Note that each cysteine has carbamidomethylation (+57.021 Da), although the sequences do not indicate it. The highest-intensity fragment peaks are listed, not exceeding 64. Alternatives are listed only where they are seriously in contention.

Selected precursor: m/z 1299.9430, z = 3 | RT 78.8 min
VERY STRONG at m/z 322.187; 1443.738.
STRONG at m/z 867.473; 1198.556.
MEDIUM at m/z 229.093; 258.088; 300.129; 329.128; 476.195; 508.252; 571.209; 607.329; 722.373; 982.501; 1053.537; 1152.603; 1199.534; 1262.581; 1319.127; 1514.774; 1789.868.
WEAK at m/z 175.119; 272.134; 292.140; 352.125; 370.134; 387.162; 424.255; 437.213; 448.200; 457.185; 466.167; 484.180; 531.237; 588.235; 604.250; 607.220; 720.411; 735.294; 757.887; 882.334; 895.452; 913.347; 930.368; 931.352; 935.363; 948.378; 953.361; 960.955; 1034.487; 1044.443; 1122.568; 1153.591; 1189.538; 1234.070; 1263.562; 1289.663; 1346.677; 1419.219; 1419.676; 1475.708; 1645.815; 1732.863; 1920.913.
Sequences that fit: {"GGNASNSCTVLSLLGAPCAFMGSMAPGHVADFLVADFR": 0.99}
Mods: only the fixed ones
Formula: C168H261N47O52S4
Theoretical neutral mass: 3896.8107 Da
Explained intensity: 82%
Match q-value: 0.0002
Protein match: Ketohexokinase (KHK, P50053)
Species: Homo sapiens
Residues whose order the peaks leave open: G1-N3, N6-S7, C8-V10, L11-L13, P17-A19, L33-V34
Assignments: y1 at 175.12; b3 at 229.09; int(PC) at 258.09; a4 at 272.13; int(PGH) at 292.14; b4 at 300.13; y2 at 322.19; int(APC) at 329.13; b5-NH3 at 370.13; b5 at 387.16; y3 at 437.21; int(PCAF) at 476.20; b6-NH3 at 484.18; y4 at 508.25; b7-NH3 at 571.21; b7 at 588.24; y6 at 720.41; y13^2+ at 722.37; y14^2+ at 757.89; y7 at 867.47; b10-H2O at 930.37; b10-NH3 at 931.35; b10 at 948.38; y18^2+ at 960.96; y8 at 982.50; y19^2+ at 1034.49; b11-NH3 at 1044.44; y9 at 1053.54; y10 at 1152.60; y22-H2O^2+ at 1189.54; y22^2+ at 1198.56; y23^2+ at 1234.07; y24^2+ at 1262.58; y11 at 1289.66; y25^2+ at 1319.13; y12 at 1346.68; y13 at 1443.74; y28^2+ at 1475.71; y14 at 1514.77; y15 at 1645.82; y16 at 1732.86; y17 at 1789.87; y18 at 1920.91

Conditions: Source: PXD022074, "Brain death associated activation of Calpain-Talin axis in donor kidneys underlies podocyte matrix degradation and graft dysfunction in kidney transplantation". The analysed material came from Homo sapiens. The sample: run type: fraction series; material: kidney cortex biopsy, pooled; fraction: gel slice 17. Proteolysis was carried out with trypsin. The mass spectrometer used for acquisition was Q Exactive HF.